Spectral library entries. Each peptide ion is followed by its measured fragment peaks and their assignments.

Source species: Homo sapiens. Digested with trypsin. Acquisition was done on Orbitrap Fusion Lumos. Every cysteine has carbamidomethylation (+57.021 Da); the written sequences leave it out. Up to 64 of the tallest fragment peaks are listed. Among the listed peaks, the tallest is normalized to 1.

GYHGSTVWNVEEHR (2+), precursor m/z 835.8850
142.374 (0.06)
142.741 (0.06)
158.503 (0.06)
175.119 (0.36) "y1"
178.194 (0.22)
195.088 (0.15) "internal HG"
209.670 (0.07)
218.913 (0.08)
288.202 (0.13)
312.177 (0.35) "y2"
331.778 (0.08)
340.139 (0.48) "b3-H2O"
358.149 (0.40) "b3"
404.194 (0.09)
415.171 (0.15) "b4"
441.219 (0.14) "y3"
502.203 (0.16) "b5"
585.240 (0.10) "b6-H2O"
702.315 (0.14) "b7"
716.847 (0.09) "y12-H2O++"
717.327 (0.12) "y12-NH3++"
721.459 (0.18)
725.840 (0.37) "y12++"
783.374 (0.24) "y6"
818.370 (0.25)
932.789 (0.08)
969.448 (0.67) "y7"
1068.512 (0.22) "y8"
1169.558 (0.24) "y9"
1238.594 (0.10) "y10-H2O"
1256.589 (0.38) "y10"
1313.611 (1.00) "y11"
1451.695 (0.09)
Probability: 99%

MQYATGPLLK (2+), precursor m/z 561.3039
110.071 (0.08)
120.080 (0.08)
129.102 (0.25) "y1-H2O"
130.086 (0.05) "y1-NH3"
136.075 (0.06) "imm(Y)"
147.112 (0.08) "y1"
149.074 (0.38)
200.139 (0.05)
211.144 (0.03) "internal PL"
226.119 (0.03)
226.155 (0.03)
228.134 (0.03)
230.077 (0.05)
232.111 (0.04) "a2"
243.080 (0.19) "b2-NH3"
244.165 (0.11)
247.107 (0.03)
260.106 (0.59) "b2"
260.197 (0.09) "y2"
264.134 (0.03)
268.165 (0.04) "internal GPL"
270.640 (0.08)
296.151 (0.12)
324.146 (0.31)
324.227 (0.03) "internal PLL"
341.219 (0.04) "y7-H2O++"
348.667 (0.07)
369.212 (0.03) "internal TGPL"
372.261 (0.06)
373.187 (0.09)
378.693 (0.04)
402.126 (0.07)
421.198 (0.04)
423.169 (0.08) "b3"
470.335 (0.14) "y4"
472.256 (0.04)
482.296 (0.03)
486.780 (0.10) "y9-H2O++"
503.330 (0.03)
527.355 (0.22) "y5"
530.224 (0.03)
544.307 (0.11)
568.267 (0.17)
575.319 (0.03)
585.298 (0.09)
603.314 (0.04)
628.403 (0.32) "y6"
659.335 (0.11)
688.401 (0.03)
696.326 (0.26)
698.372 (0.04)
699.439 (0.38) "y7"
716.396 (0.04)
756.370 (0.10)
767.400 (0.04)
773.379 (0.29)
795.394 (0.23)
844.492 (0.05) "y8-H2O"
862.503 (1.00) "y8"
886.463 (0.14)
933.465 (0.04)
973.533 (0.16) "y9-NH3"
985.526 (0.04)
990.564 (0.09) "y9"
Probability: 99%